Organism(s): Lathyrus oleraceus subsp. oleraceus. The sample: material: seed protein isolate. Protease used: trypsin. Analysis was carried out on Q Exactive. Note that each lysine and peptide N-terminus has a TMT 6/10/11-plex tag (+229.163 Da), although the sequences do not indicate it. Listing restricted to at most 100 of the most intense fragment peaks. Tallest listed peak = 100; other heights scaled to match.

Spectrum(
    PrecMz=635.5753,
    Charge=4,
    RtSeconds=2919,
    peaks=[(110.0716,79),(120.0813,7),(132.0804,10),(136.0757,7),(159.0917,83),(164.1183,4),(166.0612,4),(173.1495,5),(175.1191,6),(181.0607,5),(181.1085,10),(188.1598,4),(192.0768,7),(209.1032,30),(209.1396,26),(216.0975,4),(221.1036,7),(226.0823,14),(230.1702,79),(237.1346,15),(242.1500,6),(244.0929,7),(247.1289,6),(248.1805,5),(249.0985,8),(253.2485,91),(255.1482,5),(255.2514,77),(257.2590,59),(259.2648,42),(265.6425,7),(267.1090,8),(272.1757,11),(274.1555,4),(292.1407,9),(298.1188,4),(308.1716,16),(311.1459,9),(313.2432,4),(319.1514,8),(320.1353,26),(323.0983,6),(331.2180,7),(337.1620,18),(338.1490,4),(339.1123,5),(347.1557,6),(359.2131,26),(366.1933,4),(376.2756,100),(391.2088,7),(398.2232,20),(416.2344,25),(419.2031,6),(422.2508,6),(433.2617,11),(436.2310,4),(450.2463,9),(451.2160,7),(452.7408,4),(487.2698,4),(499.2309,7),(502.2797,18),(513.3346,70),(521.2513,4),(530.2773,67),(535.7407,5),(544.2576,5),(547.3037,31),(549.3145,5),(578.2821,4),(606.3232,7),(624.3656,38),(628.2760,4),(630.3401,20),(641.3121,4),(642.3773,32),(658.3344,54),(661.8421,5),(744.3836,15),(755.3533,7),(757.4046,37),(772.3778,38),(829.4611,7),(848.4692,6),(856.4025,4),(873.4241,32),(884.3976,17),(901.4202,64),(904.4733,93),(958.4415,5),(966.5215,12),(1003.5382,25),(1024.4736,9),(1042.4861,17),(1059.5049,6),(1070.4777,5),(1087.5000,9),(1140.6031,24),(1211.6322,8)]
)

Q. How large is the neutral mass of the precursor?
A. The calculation (m/z − 1.00728) × 4 returns 2538.272 Da.

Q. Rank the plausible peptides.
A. EGNQNEWIQAHVFDEHK 0.99

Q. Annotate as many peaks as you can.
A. 110.07 is imm(H), 120.08 is imm(F), 159.09 is imm(W), 181.11 is int(AH-CO), 209.10 is int(AH), 209.14 is int(HV-CO), 216.10 is int(NE-CO), 226.08 is int(NE-H2O), 230.17 is whole tag, 237.13 is int(HV), 242.15 is int(IQ), 244.09 is int(NE), 249.10 is int(EH-H2O), 267.11 is int(EH), 308.17 is int(AHV), 331.22 is a1, 337.16 is int(QAH), 359.21 is b1, 376.28 is y1, 398.22 is b2-H2O, 416.23 is b2, 436.23 is int(QAHV), 450.25 is int(IQAH), 452.74 is y5^2, 499.23 is int(HVFD), 502.28 is y6^2, 513.33 is y2, 530.28 is b3, 606.32 is y8^2, 624.37 is y3-H2O, 630.34 is a4, 641.31 is b4-NH3, 642.38 is y3, 658.33 is b4, 661.84 is y9-NH3^2, 744.38 is a5, 755.35 is b5-NH3, 757.40 is y4, 772.38 is b5, 873.42 is a6, 884.40 is b6-NH3, 901.42 is b6, 904.47 is y5, 1003.54 is y6, 1059.50 is a7, 1070.48 is b7-NH3, 1087.50 is b7, 1140.60 is y7, 1211.63 is y8

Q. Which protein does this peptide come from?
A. Protein transport protein S13 B (KIW84_020346, A0A9D5B7R5, Pisum sativum), residues 86 to 102.

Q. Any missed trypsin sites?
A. No.

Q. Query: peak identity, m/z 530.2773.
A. The ion b3 accounts for m/z 530.2773: the first 3 residues (EGN), charge 1+.

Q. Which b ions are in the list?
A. b1, b2, b3, b4, b5, b6 and b7.